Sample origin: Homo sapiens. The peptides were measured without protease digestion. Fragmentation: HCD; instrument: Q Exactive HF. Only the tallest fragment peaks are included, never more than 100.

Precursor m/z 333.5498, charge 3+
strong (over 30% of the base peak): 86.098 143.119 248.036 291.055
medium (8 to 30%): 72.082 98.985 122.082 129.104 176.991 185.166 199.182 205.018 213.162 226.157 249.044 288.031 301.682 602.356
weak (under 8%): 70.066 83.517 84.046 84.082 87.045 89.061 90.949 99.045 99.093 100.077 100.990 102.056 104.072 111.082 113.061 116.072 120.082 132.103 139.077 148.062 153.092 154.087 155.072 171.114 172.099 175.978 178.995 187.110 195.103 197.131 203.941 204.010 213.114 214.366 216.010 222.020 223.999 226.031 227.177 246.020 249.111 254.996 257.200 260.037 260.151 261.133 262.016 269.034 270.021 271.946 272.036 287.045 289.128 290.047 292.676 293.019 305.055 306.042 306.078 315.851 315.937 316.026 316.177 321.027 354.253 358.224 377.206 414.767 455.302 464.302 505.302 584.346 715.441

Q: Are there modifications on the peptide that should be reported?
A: The answer is no.

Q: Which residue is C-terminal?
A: E, that is, glutamate.

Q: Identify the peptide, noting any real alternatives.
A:
1. AVLLPKKTE (0.99)

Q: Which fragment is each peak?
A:
mz,ion
143.119,a2
86.098,imm(L/I)
72.082,imm(V)
301.682,y5²⁺
602.356,y5
377.206,y3
70.066,imm(P)
171.114,b2
358.224,y6²⁺
354.253,PKK internal
84.082,imm(K-NH3)
505.302,y4
715.441,y6
414.767,y7²⁺
455.302,PKKT internal
148.062,y1
102.056,imm(E)
584.346,y5-H2O
292.676,y5-H2O²⁺
464.302,y8²⁺
84.046,imm(E-H2O)
249.111,y2

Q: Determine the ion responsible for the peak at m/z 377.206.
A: Ion y3 is the peak at m/z 377.206: the last 3 residues (KTE), charge 1+.